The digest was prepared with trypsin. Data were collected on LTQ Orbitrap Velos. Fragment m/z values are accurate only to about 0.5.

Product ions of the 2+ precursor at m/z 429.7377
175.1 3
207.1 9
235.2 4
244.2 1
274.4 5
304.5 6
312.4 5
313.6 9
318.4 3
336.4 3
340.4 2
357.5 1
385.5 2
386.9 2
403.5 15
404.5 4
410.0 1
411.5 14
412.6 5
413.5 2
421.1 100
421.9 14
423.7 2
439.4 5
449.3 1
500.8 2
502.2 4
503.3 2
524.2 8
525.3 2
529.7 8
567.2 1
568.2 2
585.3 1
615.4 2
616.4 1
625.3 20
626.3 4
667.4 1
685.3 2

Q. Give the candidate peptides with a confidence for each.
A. QDLVEVR
Conf.: 99%
Competing matches: none

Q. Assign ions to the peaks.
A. 175.1 (y1); 274.4 (y2); 403.5 (y3); 404.5 (y3 iso1); 421.1 (p-H2O 2+); 439.4 (b4-NH3); 502.2 (y4); 503.3 (y4 iso1); 568.2 (b5-NH3)